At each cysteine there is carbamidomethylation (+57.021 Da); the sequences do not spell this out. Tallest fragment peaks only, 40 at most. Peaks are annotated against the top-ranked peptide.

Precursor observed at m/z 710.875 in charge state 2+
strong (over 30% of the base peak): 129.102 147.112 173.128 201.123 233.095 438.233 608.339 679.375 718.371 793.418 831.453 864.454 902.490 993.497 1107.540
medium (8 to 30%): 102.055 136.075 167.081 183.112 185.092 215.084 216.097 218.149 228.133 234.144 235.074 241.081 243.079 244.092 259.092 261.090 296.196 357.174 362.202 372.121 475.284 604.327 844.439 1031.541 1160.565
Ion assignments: y1 at 147.112, y2 at 218.149, y4 at 438.233, y6 at 608.339, y7 at 679.375, y8 at 793.418, y9 at 864.454, y10 at 993.497, y11 at 1107.540, b2 at 201.123, y1-H2O at 129.102, b2-H2O at 183.112, b3-H2O at 296.196, a2 at 173.128, int. NE-CO at 216.097, int. IN at 228.133, int. NE at 244.092, int. INE at 357.174, E immonium at 102.055, Y immonium at 136.075
Top hit: LSINEANAGIGYAK (0.99)
Mods: none
Molecular formula: C62H101N17O21
Theoretical neutral mass: 1419.7358 Da
Bond coverage: 10 of 13
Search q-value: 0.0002
Protein match: Uncharacterized protein LOC116304709 (LOC116304709, A0A6P8ITK5)
Protein positions: 73-86
Another precursor seems to contribute: EMEEALNELQSK [z=2] - y2 at 234.144, b2 at 261.090, y3 at 362.202, y4 at 475.284, y5 at 604.327, y6 at 718.371, y7 at 831.453, y8 at 902.490

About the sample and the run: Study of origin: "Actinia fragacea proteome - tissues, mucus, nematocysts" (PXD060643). This sample is of Actinia fragacea origin. The sample: material: nematocysts; extract: SDT buffer protein extract, trypsin digest. Proteins were cut into peptides with trypsin. The mass spectrometer used for acquisition was Q Exactive HF.